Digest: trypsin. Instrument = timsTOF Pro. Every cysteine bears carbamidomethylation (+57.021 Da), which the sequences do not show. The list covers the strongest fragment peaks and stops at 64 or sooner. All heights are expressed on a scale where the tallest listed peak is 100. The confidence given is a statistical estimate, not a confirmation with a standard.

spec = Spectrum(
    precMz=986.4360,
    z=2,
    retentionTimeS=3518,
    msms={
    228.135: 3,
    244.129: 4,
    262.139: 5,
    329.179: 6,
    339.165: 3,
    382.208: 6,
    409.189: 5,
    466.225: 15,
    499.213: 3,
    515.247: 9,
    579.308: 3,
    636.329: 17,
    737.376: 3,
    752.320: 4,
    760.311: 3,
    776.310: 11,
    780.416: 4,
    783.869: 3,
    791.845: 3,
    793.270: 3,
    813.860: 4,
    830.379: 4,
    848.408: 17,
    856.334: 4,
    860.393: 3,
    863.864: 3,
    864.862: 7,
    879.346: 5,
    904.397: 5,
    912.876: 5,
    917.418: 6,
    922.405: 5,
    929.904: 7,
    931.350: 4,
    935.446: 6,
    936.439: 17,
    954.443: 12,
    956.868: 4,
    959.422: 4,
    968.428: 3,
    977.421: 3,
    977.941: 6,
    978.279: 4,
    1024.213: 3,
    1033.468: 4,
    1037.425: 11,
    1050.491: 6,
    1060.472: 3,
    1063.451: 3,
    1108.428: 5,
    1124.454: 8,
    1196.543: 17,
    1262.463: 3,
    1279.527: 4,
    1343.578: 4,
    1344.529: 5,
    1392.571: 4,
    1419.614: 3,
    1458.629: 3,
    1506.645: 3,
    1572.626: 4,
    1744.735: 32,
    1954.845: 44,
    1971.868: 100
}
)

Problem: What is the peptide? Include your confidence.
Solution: NITADNM(ox)FNSPDGIGFDK - almost certain, 99%

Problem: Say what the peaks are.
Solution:
1971.868,precursor
1744.735,y16
636.329,y6
1196.543,y11
848.408,y8
466.225,y4
1037.425,b9
776.310,b7
515.247,b5
1124.454,b10
382.208,b4-18
329.179,b3
935.446,y9
917.418,y9-18
262.139,y2
1343.578,y12
244.129,y2-18
1572.626,y14
863.864,y16-18(2+)
579.308,y5
977.421,precursor-18(2+)
1506.645,b14
228.135,b2

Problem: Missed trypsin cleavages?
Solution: None.

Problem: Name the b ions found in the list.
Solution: b2, b3, b5, b7, b9, b10 and b14.

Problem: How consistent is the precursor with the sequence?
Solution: The m/z should be 986.4413 in theory, so the error is -5.4 ppm.

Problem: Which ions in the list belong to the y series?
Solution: y2, y4, y5, y6, y8, y9, y11, y12, y14 and y16.